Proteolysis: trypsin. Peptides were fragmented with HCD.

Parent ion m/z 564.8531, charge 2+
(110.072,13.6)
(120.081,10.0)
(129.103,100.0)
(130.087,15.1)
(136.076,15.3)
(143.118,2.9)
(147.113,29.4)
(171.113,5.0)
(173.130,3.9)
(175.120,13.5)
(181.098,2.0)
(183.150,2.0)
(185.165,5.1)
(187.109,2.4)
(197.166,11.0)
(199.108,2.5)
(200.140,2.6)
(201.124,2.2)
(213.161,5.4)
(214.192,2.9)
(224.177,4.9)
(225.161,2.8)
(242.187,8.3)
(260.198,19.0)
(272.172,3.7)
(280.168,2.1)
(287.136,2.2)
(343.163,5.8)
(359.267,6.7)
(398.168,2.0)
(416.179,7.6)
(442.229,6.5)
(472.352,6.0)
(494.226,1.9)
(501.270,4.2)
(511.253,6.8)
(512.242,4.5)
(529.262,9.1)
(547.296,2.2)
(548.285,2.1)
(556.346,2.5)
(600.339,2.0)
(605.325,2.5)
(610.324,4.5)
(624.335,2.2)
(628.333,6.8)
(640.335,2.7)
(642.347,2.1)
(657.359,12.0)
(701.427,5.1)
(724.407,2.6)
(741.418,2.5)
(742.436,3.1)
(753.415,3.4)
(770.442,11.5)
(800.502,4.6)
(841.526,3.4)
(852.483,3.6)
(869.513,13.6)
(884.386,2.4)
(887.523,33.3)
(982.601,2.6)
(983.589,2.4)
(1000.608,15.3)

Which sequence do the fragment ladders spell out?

For the precursor at m/z 564.8531 in charge state 2+, the neutral mass is 1127.692 Da.

y series, reading in from the C-terminus, initial value water plus a proton (19.018):
y1 147.113: +128.095 = K
y2 260.198: +113.085 = L/I
y3 359.267: +99.069 = V
y4 472.352: +113.085 = L/I
y6 701.427: +229.075 = a gap that may be D + N (this step gives no order)
y(n) 887.523: +186.096 = a gap that may be W, or S + V (this step gives no order)
y(n) 1000.608: +113.085 = L/I
How far from the last y ion to MH+? 128.09 = K

Here is the b series, read from the N-terminus and starting from a proton (1.007):
b2 242.187: +241.180 = a gap that may be K + L/I (this step gives no order)
b(n) 657.359: +415.172 = an open gap
b(n) 770.442: +113.083 = L/I
b(n) 869.513: +99.071 = V
b(n) 982.601: +113.088 = L/I
Between the last b ion and the whole peptide (MH+ - H2O): 128.09 = K

Partial sequence: KL[186.096][229.075]LVLK. Each L may be isoleucine.

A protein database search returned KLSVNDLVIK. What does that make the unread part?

SV weighs 186.100, for the gap of 186.096.
ND weighs 229.070, for the gap of 229.075.
Total: 1127.691 Da calculated, 1127.692 Da from the precursor.

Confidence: 0.99
Fragment assignments: 129.103 (y1-H2O+); 130.087 (y1-NH3+); 147.113 (y1+); 173.130 (LS-CO internal); 185.165 (LV-CO internal); 187.109 (SV internal); 201.124 (LS internal); 213.161 (LV internal); 214.192 (a2+); 224.177 (b2-H2O+); 225.161 (b2-NH3+); 242.187 (b2+); 260.198 (y2+); 343.163 (NDL internal); 359.267 (y3+); 416.179 (SVND internal); 442.229 (VNDL internal); 472.352 (y4+); 556.346 (precursor-NH3++); 640.335 (b6-NH3+); 657.359 (b6+); 701.427 (y6+); 753.415 (b7-NH3+); 770.442 (b7+); 852.483 (b8-NH3+); 869.513 (b8+); 887.523 (y8+); 982.601 (b9+); 983.589 (y9-NH3+); 1000.608 (y9+)